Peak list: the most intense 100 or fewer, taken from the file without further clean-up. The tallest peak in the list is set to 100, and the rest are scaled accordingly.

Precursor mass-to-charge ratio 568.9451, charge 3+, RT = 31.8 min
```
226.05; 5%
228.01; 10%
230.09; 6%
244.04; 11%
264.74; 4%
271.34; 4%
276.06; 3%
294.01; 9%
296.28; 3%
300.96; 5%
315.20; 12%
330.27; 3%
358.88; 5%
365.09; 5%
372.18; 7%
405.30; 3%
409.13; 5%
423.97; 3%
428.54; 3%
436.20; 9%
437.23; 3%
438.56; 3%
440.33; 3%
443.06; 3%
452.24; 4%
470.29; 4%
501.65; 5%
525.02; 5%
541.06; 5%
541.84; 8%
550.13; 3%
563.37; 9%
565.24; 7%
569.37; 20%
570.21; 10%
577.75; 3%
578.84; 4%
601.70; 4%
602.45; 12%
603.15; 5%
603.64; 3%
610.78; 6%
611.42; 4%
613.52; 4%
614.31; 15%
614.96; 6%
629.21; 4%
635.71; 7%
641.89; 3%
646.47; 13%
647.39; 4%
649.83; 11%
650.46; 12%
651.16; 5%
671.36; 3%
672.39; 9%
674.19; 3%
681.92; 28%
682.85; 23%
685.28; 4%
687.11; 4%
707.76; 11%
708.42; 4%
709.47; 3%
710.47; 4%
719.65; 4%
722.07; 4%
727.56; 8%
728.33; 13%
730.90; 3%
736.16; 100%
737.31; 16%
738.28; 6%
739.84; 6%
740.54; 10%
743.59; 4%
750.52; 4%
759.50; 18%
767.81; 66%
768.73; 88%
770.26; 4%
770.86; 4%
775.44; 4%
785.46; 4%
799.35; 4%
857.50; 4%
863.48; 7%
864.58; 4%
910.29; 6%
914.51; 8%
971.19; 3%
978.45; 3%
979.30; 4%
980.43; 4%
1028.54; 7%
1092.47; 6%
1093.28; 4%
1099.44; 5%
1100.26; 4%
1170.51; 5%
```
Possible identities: {"GIGDAAQNDKGLEAAM[Oxidation]K": 0.99}
Calculated monoisotopic mass: 1703.8148 Da | Backbone bonds with an ion: 11 of 16 | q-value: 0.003 | From protein: Large ribosomal subunit protein uL5c (RPL5, O04603) | Residues: 94-110 | Observed mass: 1703.813 Da
Fragment matches:
- 228.01: b3
- 294.01: y2
- 365.09: y3
- 436.20: y4
- 437.23: y4 M+1
- 565.24: y5
- 646.47: y12²⁺
- 681.92: y13²⁺
- 767.81: y15²⁺
- 863.48: y8
- 864.58: y8 M+1
- 978.45: y9
- 1092.47: y10
- 1093.28: y10 M+1

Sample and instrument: The sample material stems from Arabidopsis thaliana. Sample details: genotype: DCS5 overexpression (YFP tag); treatment: immunoprecipitation bait DCS5 (YFP tag). Digestion: trypsin. Note that the data were acquired on Orbitrap Fusion with HCD fragmentation. The fragment scans are low resolution (about ±0.5 m/z).